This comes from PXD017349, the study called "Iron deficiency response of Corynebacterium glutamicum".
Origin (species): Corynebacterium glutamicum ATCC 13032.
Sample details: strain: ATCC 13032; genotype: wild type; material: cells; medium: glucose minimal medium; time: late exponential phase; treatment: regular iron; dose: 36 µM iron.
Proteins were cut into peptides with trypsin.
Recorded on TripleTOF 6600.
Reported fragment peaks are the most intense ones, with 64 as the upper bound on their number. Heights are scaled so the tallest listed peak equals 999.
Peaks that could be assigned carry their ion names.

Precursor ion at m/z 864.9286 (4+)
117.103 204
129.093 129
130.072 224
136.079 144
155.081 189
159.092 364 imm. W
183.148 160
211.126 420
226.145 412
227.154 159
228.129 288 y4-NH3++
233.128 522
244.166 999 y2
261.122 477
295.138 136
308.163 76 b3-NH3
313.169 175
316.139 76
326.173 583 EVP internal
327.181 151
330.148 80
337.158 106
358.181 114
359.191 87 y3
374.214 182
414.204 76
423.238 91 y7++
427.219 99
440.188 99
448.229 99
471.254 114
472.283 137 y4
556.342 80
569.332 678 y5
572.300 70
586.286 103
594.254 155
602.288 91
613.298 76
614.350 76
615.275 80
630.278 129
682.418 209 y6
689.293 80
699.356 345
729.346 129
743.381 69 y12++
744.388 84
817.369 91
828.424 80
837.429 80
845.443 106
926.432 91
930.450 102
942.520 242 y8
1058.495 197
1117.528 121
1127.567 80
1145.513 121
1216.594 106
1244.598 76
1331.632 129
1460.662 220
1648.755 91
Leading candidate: VQPGASSTEVSWEQLRDTEWEVPYLPIDPK (90%)
Mods: none | Formula: C156H234N38O51 | Calculated mass: 3455.6885 Da | Precursor mass error: -0.9 ppm | Intensity explained: 33% | Backbone bonds with an ion: 8 of 29 | Protein: 2-isopropylmalate synthase (leuA, P42455) | Neutral mass: 3455.685 Da